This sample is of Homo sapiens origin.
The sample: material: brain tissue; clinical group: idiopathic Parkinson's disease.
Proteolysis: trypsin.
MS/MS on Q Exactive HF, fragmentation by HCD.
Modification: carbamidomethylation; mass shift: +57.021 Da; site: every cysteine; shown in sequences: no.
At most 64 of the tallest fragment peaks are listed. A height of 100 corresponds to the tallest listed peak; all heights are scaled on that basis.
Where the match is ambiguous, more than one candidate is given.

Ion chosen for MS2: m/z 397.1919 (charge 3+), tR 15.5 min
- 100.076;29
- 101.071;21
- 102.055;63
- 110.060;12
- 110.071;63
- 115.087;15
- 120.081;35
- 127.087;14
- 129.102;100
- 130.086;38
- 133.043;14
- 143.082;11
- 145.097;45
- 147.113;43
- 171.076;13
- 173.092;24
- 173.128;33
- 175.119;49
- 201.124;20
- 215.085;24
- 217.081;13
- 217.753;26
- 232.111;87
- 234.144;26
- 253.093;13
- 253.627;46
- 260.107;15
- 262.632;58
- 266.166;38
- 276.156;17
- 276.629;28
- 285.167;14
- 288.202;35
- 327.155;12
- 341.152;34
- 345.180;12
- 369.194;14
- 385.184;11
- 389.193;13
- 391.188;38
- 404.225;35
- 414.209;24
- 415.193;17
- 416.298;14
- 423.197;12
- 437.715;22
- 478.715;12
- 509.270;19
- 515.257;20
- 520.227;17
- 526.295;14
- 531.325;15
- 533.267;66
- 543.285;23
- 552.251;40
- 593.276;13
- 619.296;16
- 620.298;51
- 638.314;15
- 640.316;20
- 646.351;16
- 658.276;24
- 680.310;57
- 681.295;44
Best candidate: EREHEFQSK (very high)
Modified residues: none
Calculated mass: 1188.5523 Da
Precursor error: +1.3 ppm
Intensity explained: 40%
Bond coverage: 5 of 8
Protein match: V-type proton ATPase subunit G 2 (ATP6V1G2, O95670)
Location: 50-58
Organism: Homo sapiens
Neutral mass: 1188.554 Da
Peak assignments: y1-H2O (129.102); a1 (102.055); immonium H (110.071); y5-H2O (620.298); b5 (681.295); y1 (147.113); b4 (552.251); precursor-H2O+++ (391.188); y1-NH3 (130.086); immonium F (120.081); b5++ (341.152); b4++ (276.629); y2 (234.144); y3-NH3++ (173.092); immonium Q (101.071); y4 (509.270); b3 (415.193); y5 (638.314); b7++ (478.715); y3-NH3 (345.180)